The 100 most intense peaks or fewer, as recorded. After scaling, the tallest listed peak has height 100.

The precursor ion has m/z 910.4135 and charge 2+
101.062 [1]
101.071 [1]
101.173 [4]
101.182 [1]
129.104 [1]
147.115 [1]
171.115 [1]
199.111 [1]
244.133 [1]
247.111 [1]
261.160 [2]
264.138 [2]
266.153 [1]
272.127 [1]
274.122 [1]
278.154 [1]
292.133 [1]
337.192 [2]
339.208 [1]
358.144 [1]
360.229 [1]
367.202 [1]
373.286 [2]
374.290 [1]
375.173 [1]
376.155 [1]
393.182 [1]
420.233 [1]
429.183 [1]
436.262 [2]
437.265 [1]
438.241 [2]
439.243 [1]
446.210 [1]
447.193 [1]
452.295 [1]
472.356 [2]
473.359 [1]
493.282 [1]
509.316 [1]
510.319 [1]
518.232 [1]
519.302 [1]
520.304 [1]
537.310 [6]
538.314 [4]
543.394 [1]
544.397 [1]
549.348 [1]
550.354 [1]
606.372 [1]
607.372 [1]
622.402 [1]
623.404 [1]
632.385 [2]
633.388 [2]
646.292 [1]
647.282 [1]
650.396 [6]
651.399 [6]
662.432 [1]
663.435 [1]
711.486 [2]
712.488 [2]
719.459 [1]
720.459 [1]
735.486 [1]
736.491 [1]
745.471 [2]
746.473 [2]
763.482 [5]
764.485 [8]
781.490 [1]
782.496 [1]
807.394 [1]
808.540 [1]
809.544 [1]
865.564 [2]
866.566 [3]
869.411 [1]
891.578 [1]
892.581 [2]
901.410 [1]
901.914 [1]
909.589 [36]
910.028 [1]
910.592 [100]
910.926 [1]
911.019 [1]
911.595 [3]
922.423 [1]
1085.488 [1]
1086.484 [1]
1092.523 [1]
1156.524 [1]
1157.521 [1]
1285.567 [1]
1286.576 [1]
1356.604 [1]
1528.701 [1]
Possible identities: {"QYTAAEAYDM[Oxidation]NWVNK": "99%"}
Modifications: oxidation on M10
Monoisotopic mass: 1818.7883 Da
Precursor mass error: +13.3 ppm
Bond coverage: 11 of 14
Organism: Brochothrix thermosphacta
Order taken from the database: Q1-Y2, M10-W12
Assigned peaks: 101.071 a1, 129.104 y1-H2O, 147.115 y1, 244.133 y2-NH3, 261.160 y2, 264.138 a2, 272.127 internal-AAE, 274.122 b2-H2O, 292.133 b2, 360.229 y3, 375.173 b3-H2O, 376.155 b3-NH3, 393.182 b3, 446.210 b4-H2O, 447.193 b4-NH3, 518.232 b5-NH3, 646.292 b6-H2O, 647.282 b6-NH3, 807.394 y6, 901.410 precursor-H2O++, 901.914 precursor-H2O++ isotope, 922.423 y7, 1085.488 y8, 1086.484 y8 isotope, 1092.523 y9-CH4SO, 1156.524 y9, 1157.521 y9 isotope, 1285.567 y10, 1286.576 y10 isotope, 1356.604 y11, 1528.701 y13

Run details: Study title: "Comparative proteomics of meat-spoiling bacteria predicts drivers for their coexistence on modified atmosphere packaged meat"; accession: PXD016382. Sample details: material: bacterial cells; medium: meat simulation medium; time: exponential growth phase. Proteolysis was carried out with trypsin. Fragmentation: HCD; instrument: Q Exactive HF-X.